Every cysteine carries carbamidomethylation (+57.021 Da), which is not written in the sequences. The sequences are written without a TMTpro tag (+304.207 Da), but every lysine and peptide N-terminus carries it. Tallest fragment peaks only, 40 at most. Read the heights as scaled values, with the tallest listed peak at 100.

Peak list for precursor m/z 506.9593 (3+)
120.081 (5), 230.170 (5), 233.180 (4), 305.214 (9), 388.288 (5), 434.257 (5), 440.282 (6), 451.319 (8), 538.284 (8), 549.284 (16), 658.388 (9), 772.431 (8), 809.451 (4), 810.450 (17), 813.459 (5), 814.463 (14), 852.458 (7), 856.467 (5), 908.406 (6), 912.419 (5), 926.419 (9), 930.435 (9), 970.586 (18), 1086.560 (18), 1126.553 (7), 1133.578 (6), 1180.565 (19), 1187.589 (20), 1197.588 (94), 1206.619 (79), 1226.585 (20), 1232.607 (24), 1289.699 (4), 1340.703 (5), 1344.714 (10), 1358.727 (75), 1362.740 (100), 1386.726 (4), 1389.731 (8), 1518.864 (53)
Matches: none found

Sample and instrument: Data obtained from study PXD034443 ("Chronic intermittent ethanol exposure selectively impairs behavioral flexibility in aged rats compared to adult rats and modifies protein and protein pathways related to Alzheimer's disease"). The material is from Rattus norvegicus. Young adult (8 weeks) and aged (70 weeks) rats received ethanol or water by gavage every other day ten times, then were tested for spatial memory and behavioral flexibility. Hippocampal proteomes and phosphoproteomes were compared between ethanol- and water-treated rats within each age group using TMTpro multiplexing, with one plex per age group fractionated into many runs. Conditions of this sample: material: hippocampus; time: aged (70 weeks old at start); tmt mix: ethanol gavage and water gavage rats; fraction: 18. Enzyme: trypsin. Acquired on Q Exactive HF.